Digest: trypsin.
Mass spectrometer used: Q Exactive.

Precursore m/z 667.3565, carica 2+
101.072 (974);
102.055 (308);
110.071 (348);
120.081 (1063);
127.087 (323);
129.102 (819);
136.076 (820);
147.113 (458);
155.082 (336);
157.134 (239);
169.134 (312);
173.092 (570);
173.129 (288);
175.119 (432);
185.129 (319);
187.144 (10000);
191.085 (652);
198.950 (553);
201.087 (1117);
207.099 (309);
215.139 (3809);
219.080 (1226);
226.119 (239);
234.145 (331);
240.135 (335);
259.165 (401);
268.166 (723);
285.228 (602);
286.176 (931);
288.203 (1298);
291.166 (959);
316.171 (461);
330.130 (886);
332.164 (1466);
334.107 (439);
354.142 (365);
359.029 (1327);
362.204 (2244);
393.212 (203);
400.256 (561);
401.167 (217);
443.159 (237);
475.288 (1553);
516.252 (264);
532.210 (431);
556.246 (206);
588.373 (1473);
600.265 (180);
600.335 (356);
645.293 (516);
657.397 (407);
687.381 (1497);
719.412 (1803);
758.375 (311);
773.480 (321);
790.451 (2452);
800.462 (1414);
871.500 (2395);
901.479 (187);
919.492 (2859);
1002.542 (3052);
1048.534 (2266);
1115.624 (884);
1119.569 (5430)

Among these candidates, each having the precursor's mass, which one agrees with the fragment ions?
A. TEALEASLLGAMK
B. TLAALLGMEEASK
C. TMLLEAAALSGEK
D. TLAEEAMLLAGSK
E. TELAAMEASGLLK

Best fit: D

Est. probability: 99%
Peak annotations: {"a2": 187.144, "y11": 1119.569, "b2": 215.139, "y9": 919.492, "y8": 790.451, "y10": 1048.534, "y4": 362.204, "y7": 719.412, "y5": 475.288, "y6": 588.373, "int. AE": 201.087, "y3": 291.166, "b3": 286.176, "int. AEE": 330.130, "y1-18": 129.102, "b3-18": 268.166, "int. AE-28": 173.092, "int. AML": 316.171, "y1": 147.113, "y2": 234.145, "int. LA": 185.129, "imm E": 102.055, "int. LA-28": 157.134, "int. AEEA": 401.167, "y9-18": 901.479}